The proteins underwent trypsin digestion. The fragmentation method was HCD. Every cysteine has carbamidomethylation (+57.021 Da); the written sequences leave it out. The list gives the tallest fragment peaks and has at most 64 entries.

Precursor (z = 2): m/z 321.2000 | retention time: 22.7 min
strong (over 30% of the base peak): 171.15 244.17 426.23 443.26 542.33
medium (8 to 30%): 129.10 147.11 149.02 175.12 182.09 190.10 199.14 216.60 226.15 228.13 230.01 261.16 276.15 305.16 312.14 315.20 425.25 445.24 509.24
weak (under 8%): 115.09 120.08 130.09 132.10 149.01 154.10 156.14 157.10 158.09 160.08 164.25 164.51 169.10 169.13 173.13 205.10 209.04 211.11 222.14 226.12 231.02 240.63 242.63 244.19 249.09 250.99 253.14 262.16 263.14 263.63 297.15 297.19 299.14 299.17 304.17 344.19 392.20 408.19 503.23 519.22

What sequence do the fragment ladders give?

Precursor m/z 321.2000, charge 2+, neutral mass 640.385 Da.

y fragments, read from the C-terminus, starting with one water and one proton (19.018):
y1 147.11: +128.09 = K
y2 244.17: +97.06 = P
y3 315.20: +71.03 = A
y4 443.26: +128.06 = Q
y5 542.33: +99.07 = V
From the final y ion to the whole peptide (MH+): 99.06 = V

The spectrum is assigned to VVQAPK, calculated mass 640.391 Da.

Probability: 0.90
Ions assigned: 129.10 -> y(1)-H2O | 130.09 -> y(1)-NH3 | 147.11 -> y(1) | 169.10 -> int(AP) | 171.15 -> a(2) | 199.14 -> b(2) | 226.15 -> y(2)-H2O | 228.13 -> int(VQ) | 244.17 -> y(2) | 297.15 -> int(QAP) | 297.19 -> y(3)-H2O | 299.17 -> int(VQA) | 315.20 -> y(3) | 425.25 -> y(4)-H2O | 426.23 -> y(4)-NH3 | 443.26 -> y(4) | 542.33 -> y(5)